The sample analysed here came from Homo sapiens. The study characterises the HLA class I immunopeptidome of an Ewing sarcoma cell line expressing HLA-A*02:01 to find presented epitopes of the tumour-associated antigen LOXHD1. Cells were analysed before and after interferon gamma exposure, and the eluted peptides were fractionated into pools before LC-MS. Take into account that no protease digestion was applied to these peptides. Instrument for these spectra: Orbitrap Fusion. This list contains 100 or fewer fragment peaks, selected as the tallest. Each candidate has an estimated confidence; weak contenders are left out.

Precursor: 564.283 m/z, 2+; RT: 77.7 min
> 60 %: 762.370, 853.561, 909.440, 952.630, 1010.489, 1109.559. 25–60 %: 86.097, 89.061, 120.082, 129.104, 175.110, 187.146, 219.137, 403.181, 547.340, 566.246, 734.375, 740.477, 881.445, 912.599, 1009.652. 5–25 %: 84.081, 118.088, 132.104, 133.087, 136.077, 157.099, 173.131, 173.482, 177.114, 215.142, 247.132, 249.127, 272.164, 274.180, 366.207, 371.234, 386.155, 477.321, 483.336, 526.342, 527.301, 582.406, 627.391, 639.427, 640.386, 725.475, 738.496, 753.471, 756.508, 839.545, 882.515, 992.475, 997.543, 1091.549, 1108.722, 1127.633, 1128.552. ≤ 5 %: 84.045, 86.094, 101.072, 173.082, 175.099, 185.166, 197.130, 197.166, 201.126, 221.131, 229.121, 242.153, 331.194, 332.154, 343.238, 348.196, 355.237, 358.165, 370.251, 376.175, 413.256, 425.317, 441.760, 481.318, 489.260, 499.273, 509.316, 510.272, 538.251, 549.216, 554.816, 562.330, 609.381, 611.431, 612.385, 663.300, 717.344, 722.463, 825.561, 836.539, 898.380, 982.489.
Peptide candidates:
1. RMDYPVFTV (99%)
PTMs: none | Formula: C52H78N12O14S | Monoisotopic mass: 1126.5481 Da | Matched intensity: 34% | Bonds covered: 6 of 8 | From protein: Protein sel-1 homolog 3 (SEL1L3, Q68CR1) | Neutral mass: 1126.551 Da | Order not shown by the fragments: R1-D3
Peak assignments:
ion	m/z
y1	118.088
immonium F	120.082
immonium Y	136.077
y2-H2O	201.126
y2	219.137
b5²⁺	332.154
y3-H2O	348.196
y3	366.207
b3-NH3	386.155
b3	403.181
a4	538.251
b4-NH3	549.216
y5	562.330
b4	566.246
b5	663.300
a6	734.375
b6	762.370
a7	881.445
b7	909.440
a8	982.489
b8-H2O	992.475
b8	1010.489
Another precursor seems to contribute: TLGVKQLIVGV, 2+, precursor 563.87. Ions: y2 175.110, b2 215.142, b3 272.164, y3 274.180, b4 371.234, b6 627.391, b7 740.477, y7 756.508, b8 853.561, y9 912.599, b9 952.630, b10 1009.652